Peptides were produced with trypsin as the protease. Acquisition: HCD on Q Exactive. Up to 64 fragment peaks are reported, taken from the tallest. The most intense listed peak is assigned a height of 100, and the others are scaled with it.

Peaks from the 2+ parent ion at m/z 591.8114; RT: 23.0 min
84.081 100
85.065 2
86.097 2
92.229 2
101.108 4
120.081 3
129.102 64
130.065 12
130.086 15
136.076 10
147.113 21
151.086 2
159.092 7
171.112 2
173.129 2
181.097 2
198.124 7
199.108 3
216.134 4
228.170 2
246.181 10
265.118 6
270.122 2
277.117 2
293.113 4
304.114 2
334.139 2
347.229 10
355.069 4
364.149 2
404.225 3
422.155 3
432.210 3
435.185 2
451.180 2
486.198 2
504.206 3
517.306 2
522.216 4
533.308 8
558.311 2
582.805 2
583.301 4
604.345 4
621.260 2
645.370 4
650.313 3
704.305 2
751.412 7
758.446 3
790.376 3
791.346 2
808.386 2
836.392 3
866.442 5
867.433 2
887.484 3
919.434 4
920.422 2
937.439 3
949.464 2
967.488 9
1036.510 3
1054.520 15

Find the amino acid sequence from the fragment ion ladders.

A neutral mass of 1181.608 Da follows from the precursor at m/z 591.8114 with charge 2+.

y series, read from the C-terminus, starting from water plus a proton (19.018):
y1 147.113: +128.095 = K
y2 246.181: +99.068 = V
y3 347.229: +101.048 = T
y4 533.308: +186.079 = W
y5 604.345: +71.037 = A
y6 751.412: +147.067 = F
y7 866.442: +115.030 = D
y8 967.488: +101.046 = T
y9 1054.520: +87.032 = S
MH+ - last y ion: 128.10 = K

b series, N-terminal residue first, counted from a proton (1.007):
b2 216.134: +215.127 = tentatively K + S, order unknown
b4 432.210: +216.076 = tentatively C + L/I, or D + T, or E + S, order unknown
b6 650.313: +218.103 = tentatively A + F, order unknown
b7 836.392: +186.079 = W
b8 937.439: +101.047 = T
b9 1036.510: +99.071 = V
Gap between the last b ion and the whole peptide (MH+, less water): 128.09 = K

KSTDFAWTVK is the matched peptide, and its calculated mass is 1181.608 Da.

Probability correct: 0.99
Labelled peaks: 84.081 [Imm-K-NH3]; 101.108 [a1]; 120.081 [Imm-F]; 129.102 [y1-H2O]; 130.086 [y1-NH3]; 147.113 [y1]; 159.092 [Imm-W]; 198.124 [b2-H2O]; 199.108 [b2-NH3]; 216.134 [b2]; 228.170 [y2-H2O]; 246.181 [y2]; 304.114 [int(STD)]; 334.139 [int(DFA)]; 347.229 [y3]; 364.149 [int(TDF)]; 432.210 [b4]; 435.185 [int(TDFA)]; 451.180 [int(STDF)]; 533.308 [y4]; 582.805 [prec-H2O^2+]; 583.301 [prec-NH3^2+]; 604.345 [y5]; 650.313 [b6]; 751.412 [y6]; 836.392 [b7]; 866.442 [y7]; 919.434 [b8-H2O]; 920.422 [b8-NH3]; 937.439 [b8]; 967.488 [y8]; 1036.510 [b9]; 1054.520 [y9]
Another precursor seems to contribute: YEELQITAGR [z=2] - 293.113 [b2]; 404.225 [y4]; 422.155 [b3]; 517.306 [y5]; 645.370 [y6]; 758.446 [y7]